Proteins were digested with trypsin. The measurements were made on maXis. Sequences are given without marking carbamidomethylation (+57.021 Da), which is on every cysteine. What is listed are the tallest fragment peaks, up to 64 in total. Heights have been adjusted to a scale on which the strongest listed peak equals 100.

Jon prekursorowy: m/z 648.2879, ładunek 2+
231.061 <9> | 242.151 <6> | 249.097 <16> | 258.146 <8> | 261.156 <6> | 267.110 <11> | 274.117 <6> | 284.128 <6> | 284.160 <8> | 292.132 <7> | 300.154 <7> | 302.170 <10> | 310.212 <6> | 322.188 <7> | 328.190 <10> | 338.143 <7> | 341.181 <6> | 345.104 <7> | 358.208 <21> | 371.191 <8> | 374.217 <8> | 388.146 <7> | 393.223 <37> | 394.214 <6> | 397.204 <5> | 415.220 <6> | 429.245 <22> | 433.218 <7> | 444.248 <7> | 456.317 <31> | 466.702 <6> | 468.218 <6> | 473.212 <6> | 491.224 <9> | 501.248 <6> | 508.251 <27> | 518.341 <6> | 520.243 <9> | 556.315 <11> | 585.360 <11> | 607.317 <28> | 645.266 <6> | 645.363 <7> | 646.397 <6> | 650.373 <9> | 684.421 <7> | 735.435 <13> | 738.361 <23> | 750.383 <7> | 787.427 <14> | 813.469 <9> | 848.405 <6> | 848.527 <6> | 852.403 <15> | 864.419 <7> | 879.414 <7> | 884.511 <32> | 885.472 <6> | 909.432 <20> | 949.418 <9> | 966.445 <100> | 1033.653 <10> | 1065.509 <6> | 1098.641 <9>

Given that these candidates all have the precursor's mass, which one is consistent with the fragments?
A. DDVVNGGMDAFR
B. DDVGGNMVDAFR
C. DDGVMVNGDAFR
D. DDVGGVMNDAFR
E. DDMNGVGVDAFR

B
Match counts for b and y ions: 6 for A, 10 for B, 6 for C, 8 for D and 6 for E.

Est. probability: 0.99
Fragment ions: {"231.06": "b2", "322.19": "y2", "393.22": "y3", "491.22": "y4-NH3", "508.25": "y4", "607.32": "y5", "738.36": "y6", "852.40": "y7", "909.43": "y8", "949.42": "y9-NH3", "966.45": "y9", "1065.51": "y10"}